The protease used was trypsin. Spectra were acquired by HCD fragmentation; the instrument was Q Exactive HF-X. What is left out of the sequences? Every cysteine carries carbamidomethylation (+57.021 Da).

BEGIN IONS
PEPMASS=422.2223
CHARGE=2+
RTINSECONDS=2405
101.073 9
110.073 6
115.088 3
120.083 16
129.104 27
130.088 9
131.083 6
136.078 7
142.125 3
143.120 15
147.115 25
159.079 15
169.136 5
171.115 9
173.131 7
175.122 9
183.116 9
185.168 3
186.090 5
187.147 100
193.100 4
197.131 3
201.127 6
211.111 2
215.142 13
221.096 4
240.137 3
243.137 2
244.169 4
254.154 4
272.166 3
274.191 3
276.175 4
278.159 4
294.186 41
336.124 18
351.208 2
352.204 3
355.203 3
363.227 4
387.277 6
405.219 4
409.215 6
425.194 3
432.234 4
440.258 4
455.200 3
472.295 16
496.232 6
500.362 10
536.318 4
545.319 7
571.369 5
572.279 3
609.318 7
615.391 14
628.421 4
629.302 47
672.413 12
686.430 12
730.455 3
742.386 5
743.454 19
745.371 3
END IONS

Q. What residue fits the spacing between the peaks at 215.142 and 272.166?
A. They sit 57.024 apart, and that matches glycine (G) (residue mass 57.021).

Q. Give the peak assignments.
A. 120.083 [imm F], 129.104 [y1-H2O], 130.088 [y1-NH3], 136.078 [imm Y], 143.120 [int. LG-CO], 147.115 [y1], 171.115 [int. LG], 187.147 [a2], 193.100 [int. GY-CO], 197.131 [b2-H2O], 215.142 [b2], 221.096 [int. GY], 244.169 [a3], 254.154 [b3-H2O], 272.166 [b3], 276.175 [y2-H2O], 294.186 [y2], 336.124 [int. GYD], 409.215 [y3], 572.279 [y4], 629.302 [y5], 742.386 [y6]

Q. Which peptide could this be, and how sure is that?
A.
1. TLGYDFK (confidence 99%)
Probable co-eluting peptide: TGADLLVR, charge 2, m/z 422.75; its peaks: 159.079 [b2], 175.122 [y1], 274.191 [y2], 387.277 [y3], 500.362 [y4], 615.391 [y5], 686.430 [y6], 743.454 [y7]